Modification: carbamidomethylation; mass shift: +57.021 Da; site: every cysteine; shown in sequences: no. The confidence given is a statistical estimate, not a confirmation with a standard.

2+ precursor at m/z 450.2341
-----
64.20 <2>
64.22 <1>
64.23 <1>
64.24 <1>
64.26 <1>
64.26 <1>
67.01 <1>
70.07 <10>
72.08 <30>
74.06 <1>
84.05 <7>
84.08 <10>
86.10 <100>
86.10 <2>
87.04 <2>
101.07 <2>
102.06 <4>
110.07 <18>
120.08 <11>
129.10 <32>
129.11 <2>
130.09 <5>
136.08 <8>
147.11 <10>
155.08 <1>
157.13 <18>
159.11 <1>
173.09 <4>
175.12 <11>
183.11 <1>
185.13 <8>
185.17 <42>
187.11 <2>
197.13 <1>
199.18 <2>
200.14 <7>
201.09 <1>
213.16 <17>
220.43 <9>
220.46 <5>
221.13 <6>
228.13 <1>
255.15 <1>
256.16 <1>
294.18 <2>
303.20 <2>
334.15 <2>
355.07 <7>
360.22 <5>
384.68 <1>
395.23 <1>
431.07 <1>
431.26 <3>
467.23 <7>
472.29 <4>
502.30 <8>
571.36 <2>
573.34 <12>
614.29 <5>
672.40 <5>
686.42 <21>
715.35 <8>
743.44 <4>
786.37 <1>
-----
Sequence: LATFYER (firm)
Precursor mass error: -1.4 ppm
Source protein: V-type proton ATPase catalytic subunit A isoform 1 (Vha68-1, P48602)
Residues: 379-385
Measured neutral mass: 898.454 Da
Ion assignments: immonium T = 74.06, immonium E-H2O = 84.05, immonium L/I = 86.10, immonium E = 102.06, immonium F = 120.08, immonium R = 129.11, immonium Y = 136.08, a2 = 157.13, y1 = 175.12, b2 = 185.13, y6-H2O²⁺ = 384.68, y3 = 467.23, y4 = 614.29, y5 = 715.35
Probably mixed in: IVLAAAGGVK/2 at m/z 449.79, with y1 = 147.11, b2 = 213.16, y3 = 303.20, y4 = 360.22, y5 = 431.26, y6 = 502.30, y7 = 573.34, y8 = 686.42

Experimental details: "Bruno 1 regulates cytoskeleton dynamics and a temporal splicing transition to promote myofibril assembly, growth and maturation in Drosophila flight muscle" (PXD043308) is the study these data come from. organism=Drosophila melanogaster. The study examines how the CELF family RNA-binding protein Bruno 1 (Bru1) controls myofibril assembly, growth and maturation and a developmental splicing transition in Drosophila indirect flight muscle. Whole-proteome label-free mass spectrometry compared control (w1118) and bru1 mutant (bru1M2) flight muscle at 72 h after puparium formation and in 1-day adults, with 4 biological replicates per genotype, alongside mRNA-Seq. Recorded for this sample: material: flight muscle. Digested with trypsin. Note that the data were acquired on Q Exactive HF with HCD fragmentation.